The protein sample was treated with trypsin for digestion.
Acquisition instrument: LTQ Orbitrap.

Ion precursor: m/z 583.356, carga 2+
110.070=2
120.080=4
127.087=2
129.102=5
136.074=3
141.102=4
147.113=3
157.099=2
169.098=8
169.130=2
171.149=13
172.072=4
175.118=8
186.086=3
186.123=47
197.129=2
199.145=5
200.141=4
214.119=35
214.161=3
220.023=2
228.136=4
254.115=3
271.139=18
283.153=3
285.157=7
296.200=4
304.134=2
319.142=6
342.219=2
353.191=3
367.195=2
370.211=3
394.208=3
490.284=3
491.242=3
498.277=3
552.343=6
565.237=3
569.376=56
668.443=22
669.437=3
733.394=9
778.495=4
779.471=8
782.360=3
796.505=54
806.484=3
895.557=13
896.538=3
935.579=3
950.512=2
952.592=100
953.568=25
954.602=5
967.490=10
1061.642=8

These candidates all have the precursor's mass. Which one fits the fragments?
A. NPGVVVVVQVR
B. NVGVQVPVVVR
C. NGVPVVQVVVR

Answer: B
Matched b and y ions by option: 2 for A, 10 for B and 4 for C.

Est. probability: 99%
Fragment matches: 171.149 -> VV-CO internal; 175.118 -> y1; 186.123 -> a2; 197.129 -> VP internal; 199.145 -> VV internal; 200.141 -> VQ-CO internal; 214.119 -> b2; 228.136 -> VQ internal; 254.115 -> b3-NH3; 271.139 -> b3; 285.157 -> GVQ internal; 370.211 -> b4; 498.277 -> b5; 552.343 -> y5-NH3; 569.376 -> y5; 668.443 -> y6; 779.471 -> y7-NH3; 796.505 -> y7; 895.557 -> y8; 935.579 -> y9-NH3; 952.592 -> y9